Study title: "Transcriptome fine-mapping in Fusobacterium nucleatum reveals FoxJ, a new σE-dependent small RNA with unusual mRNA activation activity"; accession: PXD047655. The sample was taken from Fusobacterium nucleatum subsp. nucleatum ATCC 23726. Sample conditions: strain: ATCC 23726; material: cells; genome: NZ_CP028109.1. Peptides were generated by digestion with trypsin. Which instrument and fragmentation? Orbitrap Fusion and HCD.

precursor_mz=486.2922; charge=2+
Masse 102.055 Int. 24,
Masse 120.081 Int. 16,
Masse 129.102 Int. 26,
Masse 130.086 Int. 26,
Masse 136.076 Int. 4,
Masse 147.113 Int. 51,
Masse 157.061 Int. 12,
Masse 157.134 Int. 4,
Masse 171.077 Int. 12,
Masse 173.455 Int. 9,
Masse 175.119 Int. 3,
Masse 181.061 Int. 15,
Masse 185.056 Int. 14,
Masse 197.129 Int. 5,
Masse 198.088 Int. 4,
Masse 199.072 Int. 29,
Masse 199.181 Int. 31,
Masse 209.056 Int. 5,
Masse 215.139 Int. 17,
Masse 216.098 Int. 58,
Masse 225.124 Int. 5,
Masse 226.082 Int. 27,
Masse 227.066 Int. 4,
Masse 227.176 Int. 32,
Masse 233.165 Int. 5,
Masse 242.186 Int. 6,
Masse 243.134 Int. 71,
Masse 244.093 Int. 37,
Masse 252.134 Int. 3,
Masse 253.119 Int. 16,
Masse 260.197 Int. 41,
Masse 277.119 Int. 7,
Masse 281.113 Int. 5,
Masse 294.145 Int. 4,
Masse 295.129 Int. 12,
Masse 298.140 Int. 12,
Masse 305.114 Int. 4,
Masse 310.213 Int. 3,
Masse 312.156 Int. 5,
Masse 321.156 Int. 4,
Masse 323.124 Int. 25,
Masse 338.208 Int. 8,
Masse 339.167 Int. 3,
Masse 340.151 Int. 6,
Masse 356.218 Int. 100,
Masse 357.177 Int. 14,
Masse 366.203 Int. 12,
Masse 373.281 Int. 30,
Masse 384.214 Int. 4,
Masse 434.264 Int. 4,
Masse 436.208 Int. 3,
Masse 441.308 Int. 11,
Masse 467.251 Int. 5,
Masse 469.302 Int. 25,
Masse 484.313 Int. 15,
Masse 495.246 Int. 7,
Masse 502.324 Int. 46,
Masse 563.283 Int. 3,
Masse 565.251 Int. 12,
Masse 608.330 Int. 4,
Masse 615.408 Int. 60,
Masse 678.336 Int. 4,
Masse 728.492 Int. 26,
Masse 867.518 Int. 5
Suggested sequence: NEILEILK (toss-up, 50%); alternatively NELIELIK (toss-up, 50%)
The I/L forms fit the peaks equally well.
Annotation for the first candidate:
| m/z | ion |
|---|---|
| 147.11 | y1 |
| 260.20 | y2 |
| 373.28 | y3 |
| 502.32 | y4 |
| 615.41 | y5 |
| 728.49 | y6 |
| 244.09 | b2 |
| 357.18 | b3 |
| 129.10 | y1-H2O |
| 130.09 | y1-NH3 |
| 242.19 | y2-H2O |
| 484.31 | y4-H2O |
| 226.08 | b2-H2O |
| 227.07 | b2-NH3 |
| 339.17 | b3-H2O |
| 340.15 | b3-NH3 |
| 216.10 | a2 |
| 199.18 | int(IL-CO) |
| 215.14 | int(EI-CO) |
| 225.12 | int(EI-H2O) |
| 227.18 | int(IL) |
| 243.13 | int(EI) |
| 338.21 | int(EIL-H2O) |
| 356.22 | int(EIL) |
| 469.30 | int(ILEI) |
| 102.06 | imm(E) |